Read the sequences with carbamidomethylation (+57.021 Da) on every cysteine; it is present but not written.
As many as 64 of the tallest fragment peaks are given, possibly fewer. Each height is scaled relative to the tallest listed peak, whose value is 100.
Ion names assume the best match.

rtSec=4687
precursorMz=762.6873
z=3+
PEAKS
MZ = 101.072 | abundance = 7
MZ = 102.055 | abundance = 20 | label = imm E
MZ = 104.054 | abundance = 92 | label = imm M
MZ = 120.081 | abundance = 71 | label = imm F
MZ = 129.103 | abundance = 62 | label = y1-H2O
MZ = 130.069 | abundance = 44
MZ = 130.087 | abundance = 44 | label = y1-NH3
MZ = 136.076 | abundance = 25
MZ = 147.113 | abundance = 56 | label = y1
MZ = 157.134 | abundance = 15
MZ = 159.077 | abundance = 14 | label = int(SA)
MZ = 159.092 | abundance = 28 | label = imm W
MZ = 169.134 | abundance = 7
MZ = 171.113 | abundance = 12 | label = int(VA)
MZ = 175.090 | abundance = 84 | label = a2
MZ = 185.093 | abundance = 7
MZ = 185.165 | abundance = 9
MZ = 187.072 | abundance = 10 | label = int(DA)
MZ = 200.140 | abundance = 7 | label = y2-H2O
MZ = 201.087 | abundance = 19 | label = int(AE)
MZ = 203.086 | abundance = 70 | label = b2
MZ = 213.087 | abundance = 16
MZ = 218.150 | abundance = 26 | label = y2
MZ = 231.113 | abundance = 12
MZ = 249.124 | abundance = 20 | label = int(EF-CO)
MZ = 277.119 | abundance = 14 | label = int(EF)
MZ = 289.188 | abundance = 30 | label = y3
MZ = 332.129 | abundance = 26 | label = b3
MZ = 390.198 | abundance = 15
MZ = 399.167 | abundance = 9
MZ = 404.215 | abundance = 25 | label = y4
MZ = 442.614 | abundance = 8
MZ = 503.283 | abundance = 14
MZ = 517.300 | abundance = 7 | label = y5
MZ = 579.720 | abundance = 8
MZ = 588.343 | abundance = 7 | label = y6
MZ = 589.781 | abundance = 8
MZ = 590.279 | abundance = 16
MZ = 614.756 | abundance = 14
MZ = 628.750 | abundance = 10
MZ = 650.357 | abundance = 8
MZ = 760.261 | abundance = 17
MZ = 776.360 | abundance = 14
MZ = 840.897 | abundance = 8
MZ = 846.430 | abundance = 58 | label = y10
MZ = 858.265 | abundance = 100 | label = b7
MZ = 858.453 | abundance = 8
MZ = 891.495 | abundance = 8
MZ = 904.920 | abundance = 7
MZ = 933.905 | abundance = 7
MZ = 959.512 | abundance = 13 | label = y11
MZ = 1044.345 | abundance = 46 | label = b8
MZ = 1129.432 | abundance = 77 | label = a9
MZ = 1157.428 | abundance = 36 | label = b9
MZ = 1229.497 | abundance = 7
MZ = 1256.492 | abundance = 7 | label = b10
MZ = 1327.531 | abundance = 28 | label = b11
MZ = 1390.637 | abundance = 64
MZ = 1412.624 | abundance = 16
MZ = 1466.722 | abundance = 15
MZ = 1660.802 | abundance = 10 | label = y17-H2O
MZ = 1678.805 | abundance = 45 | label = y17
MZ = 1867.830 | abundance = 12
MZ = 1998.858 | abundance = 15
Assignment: MAEFEPDWIVAIGGGSALDAAK, carrying a calcium ion in place of two protons (+37.947 Da) at an undetermined site
Est. probability: 90%
Neutral mass: 2285.040 Da

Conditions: Conditions of this sample: material: cell pellet. Protease: trypsin. Spectra from Q Exactive.